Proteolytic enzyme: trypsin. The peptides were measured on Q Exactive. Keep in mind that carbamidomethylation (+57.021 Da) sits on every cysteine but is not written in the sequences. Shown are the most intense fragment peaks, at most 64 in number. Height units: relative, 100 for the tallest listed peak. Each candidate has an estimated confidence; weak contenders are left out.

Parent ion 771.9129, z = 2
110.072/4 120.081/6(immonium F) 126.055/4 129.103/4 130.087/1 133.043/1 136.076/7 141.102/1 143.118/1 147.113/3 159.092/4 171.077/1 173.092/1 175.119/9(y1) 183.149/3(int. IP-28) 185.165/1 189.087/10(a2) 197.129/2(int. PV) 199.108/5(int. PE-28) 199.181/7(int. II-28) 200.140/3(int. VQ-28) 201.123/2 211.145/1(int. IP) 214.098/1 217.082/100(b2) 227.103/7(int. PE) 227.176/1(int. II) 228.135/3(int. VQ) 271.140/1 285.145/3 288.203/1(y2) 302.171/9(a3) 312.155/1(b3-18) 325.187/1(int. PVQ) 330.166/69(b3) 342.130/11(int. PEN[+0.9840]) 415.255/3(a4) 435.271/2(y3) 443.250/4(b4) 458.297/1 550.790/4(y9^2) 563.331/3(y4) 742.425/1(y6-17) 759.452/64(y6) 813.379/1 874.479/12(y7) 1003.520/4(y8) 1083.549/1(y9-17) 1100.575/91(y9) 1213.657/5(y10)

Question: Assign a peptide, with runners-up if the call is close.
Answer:
1. SEIIPEN[+0.9840]PVQFIR, probability 99%

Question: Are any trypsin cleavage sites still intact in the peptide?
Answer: It has none.

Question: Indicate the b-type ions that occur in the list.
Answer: b2, b3 and b4.